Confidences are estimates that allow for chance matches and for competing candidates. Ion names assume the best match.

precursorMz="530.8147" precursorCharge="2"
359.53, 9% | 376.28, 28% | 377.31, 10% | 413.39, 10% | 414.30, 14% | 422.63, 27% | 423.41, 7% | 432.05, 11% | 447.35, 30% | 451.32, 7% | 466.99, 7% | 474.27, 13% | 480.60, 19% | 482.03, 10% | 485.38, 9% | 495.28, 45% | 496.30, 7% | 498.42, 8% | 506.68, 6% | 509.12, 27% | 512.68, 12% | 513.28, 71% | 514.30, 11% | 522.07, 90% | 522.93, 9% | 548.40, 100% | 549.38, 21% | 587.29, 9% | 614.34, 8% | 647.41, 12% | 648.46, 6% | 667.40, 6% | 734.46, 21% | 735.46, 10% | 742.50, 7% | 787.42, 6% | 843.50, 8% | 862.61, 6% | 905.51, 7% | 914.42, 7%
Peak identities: 376.28 (y1 +K(tmt)), 447.35 (y2 +A), 548.40 (y3 +T), 647.41 (y4 +V), 734.46 (y5 +S), 862.61 (y6 +Q), 432.05 (y6²⁺), 480.60 (y7²⁺ +P), 414.30 (b4), 513.28 (b5 +V), 614.34 (b6 +T), 495.28 (b5-H2O), 667.40 (b7-H2O), 522.07 (p-H2O²⁺), 377.31 (y1 isotope), 514.30 (b5 isotope), 549.38 (y3 isotope), 648.46 (y4 isotope), 735.46 (y5 isotope)
Leading candidate: TPQSVTAK(tmt)
Conf.: very strong
PTMs: a TMT 6/10/11-plex tag on K8 | Formula: C43[13C]4H82N11[15N]O15 | Mass error: +2.0 ppm | Matched intensity: 71% | Stretches of unproven order: none

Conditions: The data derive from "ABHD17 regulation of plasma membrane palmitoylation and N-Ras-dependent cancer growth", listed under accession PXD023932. Organism of origin: Homo sapiens. Proteins were subjected to digestion with trypsin. The experiment used CID for fragmentation. The fragment scans are low resolution (about ±0.5 m/z).